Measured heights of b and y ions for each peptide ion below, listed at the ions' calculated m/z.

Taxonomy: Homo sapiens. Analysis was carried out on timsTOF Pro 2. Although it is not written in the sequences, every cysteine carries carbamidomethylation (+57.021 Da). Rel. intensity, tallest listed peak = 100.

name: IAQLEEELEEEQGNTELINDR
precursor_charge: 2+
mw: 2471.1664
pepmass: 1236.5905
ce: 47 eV
290.15=100% "y2"
813.40=97% "b7"
404.19=95% "y3"
926.48=81% "b8"
1184.57=70% "b10"
630.36=65% "y5"
1288.61=65% "y11"
517.27=49% "y4"
759.40=46% "y6"
313.19=44% "b3"
1159.57=43% "y10"
555.31=41% "b5"
426.27=35% "b4"
860.45=35% "y7"
1417.66=35% "y12"
684.36=17% "b6"
1031.51=17% "y9"
974.49=16% "y8"
1055.53=16% "b9"
1546.70=16% "y13"
//

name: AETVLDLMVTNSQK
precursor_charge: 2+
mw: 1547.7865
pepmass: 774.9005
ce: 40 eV
302.13=100% "b3"
577.29=62% "y5"
476.25=61% "y4"
401.20=56% "b4"
676.36=52% "y6"
362.20=47% "y3"
807.40=47% "y7"
1035.51=43% "y9"
629.31=34% "b6"
1148.60=16% "y10"
//

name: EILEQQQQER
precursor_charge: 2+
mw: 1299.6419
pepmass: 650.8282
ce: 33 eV
688.34=100% "y5"
243.13=72% "b2"
356.22=58% "b3"
304.16=53% "y2"
816.40=43% "y6"
485.26=32% "b4"
432.22=30% "y3"
613.32=25% "b5"
945.44=25% "y7"
560.28=19% "y4"
741.38=16% "b6"
1058.52=6% "y8"
//